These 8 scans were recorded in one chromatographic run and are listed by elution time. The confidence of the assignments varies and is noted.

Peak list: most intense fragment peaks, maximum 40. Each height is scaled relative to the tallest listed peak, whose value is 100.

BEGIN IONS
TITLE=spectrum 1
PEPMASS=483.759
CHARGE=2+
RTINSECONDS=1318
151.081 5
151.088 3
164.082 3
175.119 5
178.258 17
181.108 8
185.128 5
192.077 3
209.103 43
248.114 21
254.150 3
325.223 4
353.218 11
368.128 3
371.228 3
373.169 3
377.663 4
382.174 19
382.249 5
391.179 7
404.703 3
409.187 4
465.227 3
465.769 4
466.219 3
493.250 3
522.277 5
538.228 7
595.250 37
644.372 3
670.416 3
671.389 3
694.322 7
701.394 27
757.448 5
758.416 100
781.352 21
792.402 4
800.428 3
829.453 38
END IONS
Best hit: HAGGGIGLER
Confidence: confident
Next best: none
Calculated monoisotopic mass: 965.5043 Da
Identified fragments: 175.119 is y1; 644.372 is y6; 701.394 is y7; 758.416 is y8; 829.453 is y9; 209.103 is b2; 493.250 is b6; 792.402 is b9; 248.114 is b3-18; 181.108 is a2
Probably mixed in: IASVGSREM(ox), charge 2, m/z 483.24; its peaks: 185.128 is b2; 371.228 is b4; 538.228 is y4; 595.250 is y5; 694.322 is y6; 781.352 is y7; 800.428 is b8

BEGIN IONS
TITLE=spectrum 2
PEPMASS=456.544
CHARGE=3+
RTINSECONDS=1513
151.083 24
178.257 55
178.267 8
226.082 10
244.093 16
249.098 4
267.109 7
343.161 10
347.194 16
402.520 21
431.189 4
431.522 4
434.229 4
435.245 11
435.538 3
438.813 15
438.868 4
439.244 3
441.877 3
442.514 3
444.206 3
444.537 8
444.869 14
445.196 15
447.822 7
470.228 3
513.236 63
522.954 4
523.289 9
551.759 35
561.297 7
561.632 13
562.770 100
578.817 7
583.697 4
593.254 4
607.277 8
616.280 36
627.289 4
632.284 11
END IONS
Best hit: NEVAEDESRRY
Confidence: fairly confident
Next best: none
Calculated monoisotopic mass: 1366.6113 Da
Identified fragments: 513.236 is y8^2; 562.770 is y9^2; 627.289 is y10^2; 244.093 is b2; 343.161 is b3; 226.082 is b2-18

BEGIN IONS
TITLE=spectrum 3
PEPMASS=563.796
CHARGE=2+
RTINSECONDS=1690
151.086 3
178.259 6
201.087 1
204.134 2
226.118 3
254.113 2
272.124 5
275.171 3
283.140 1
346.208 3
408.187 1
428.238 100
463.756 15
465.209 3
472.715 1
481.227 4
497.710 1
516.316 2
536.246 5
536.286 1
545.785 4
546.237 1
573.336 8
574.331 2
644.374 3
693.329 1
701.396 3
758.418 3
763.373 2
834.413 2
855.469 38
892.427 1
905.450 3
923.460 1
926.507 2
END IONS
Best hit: EAAPGGAGGLAAGK
Confidence: fairly confident
Next best: none
Calculated monoisotopic mass: 1125.5778 Da
Identified fragments: 204.134 is y2; 275.171 is y3; 346.208 is y4; 516.316 is y6; 573.336 is y7; 644.374 is y8; 701.396 is y9; 758.418 is y10; 855.469 is y11; 428.238 is y11^2; 926.507 is y12; 463.756 is y12^2; 201.087 is b2; 272.124 is b3; 923.460 is b12; 254.113 is b3-18; 408.187 is b5-18; 465.209 is b6-18; 536.246 is b7-18; 763.373 is b10-18; 834.413 is b11-18; 905.450 is b12-18; 226.118 is internal APG; 283.140 is internal APGG

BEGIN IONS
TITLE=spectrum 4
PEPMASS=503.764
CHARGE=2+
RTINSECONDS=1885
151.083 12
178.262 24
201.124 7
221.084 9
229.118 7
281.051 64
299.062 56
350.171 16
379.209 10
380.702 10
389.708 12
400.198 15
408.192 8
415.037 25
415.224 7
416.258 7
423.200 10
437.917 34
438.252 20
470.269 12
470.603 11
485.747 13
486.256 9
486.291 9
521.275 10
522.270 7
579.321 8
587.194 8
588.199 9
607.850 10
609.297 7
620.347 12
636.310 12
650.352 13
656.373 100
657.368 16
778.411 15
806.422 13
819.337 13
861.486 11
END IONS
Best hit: VEQATKPSF
Confidence: confident
Next best: none
Calculated monoisotopic mass: 1005.5131 Da
Identified fragments: 350.171 is y3; 579.321 is y5; 650.352 is y6; 778.411 is y7; 389.708 is y7^2; 229.118 is b2; 657.368 is b6; 380.702 is y7-18^2; 201.124 is a2

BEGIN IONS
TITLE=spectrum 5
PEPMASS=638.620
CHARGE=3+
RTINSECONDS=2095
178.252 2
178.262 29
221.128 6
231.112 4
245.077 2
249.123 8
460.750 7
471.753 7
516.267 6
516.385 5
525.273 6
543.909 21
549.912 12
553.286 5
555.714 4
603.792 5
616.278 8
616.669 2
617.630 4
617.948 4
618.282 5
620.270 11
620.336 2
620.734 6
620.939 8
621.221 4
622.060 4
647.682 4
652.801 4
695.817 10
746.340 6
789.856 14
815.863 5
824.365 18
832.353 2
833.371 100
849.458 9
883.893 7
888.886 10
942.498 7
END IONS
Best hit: FTSSTSYNRGDSTFESK
Confidence: fairly confident
Next best: none
Calculated monoisotopic mass: 1912.8439 Da
Identified fragments: 695.817 is y12^2; 746.340 is y13^2; 789.856 is y14^2; 833.371 is y15^2; 883.893 is y16^2; 249.123 is b2; 824.365 is y15-18^2; 231.112 is b2-18; 832.353 is b15-17^2; 221.128 is a2

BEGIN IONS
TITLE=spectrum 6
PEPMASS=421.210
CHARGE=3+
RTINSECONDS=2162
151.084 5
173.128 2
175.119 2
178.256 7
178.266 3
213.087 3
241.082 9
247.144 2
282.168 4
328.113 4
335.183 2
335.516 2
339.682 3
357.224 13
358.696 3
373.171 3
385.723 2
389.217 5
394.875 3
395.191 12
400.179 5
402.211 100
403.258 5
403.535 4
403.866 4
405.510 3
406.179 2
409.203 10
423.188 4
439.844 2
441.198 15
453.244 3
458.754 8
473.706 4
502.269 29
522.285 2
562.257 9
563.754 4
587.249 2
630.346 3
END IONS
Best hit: EESISQLRHY
Confidence: fairly confident
Next best: none
Calculated monoisotopic mass: 1260.6099 Da
Identified fragments: 358.696 is y5^2; 402.211 is y6^2; 458.754 is y7^2; 502.269 is y8^2; 335.183 is y8^3; 241.082 is b2-18; 328.113 is b3-18; 441.198 is b4-18; 335.516 is y8^3+i

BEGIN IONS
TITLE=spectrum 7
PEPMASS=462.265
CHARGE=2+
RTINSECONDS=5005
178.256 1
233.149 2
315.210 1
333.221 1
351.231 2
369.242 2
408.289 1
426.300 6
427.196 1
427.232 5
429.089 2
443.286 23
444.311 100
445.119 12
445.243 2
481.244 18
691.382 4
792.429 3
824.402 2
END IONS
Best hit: FIGYPITL
Confidence: leaning
Next best: FLGYPITL (doubtful)
Identified fragments, taking the likeliest candidate: 233.149 is y2; 443.286 is y4; 481.244 is b4; 691.382 is b6; 792.429 is b7

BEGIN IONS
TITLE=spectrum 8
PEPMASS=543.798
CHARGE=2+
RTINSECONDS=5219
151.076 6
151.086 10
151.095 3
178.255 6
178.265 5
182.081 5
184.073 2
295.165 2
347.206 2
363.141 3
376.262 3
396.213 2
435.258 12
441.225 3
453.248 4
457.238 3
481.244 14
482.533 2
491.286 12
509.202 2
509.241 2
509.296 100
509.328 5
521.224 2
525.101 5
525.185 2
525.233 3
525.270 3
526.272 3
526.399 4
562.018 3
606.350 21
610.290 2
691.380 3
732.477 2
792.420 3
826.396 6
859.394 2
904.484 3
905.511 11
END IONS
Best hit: FIGYPITLY
Confidence: leaning
Next best: FLGYPITLY (doubtful)
Identified fragments, taking the likeliest candidate: 182.081 is y1; 295.165 is y2; 396.213 is y3; 509.296 is y4; 606.350 is y5; 481.244 is b4; 691.380 is b6; 905.511 is b8; 491.286 is y4-18; 453.248 is a4

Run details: Species of origin: Homo sapiens. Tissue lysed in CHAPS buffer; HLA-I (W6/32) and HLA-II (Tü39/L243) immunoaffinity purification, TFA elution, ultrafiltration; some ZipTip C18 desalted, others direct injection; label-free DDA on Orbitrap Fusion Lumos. Recorded for this sample: material: brain tumor tissue; clinical group: medulloblastoma; extract: HLA class I immunoprecipitation (W6/32). The samples were not digested with a protease. MS2 spectra: CID, acquired on Orbitrap Fusion Lumos.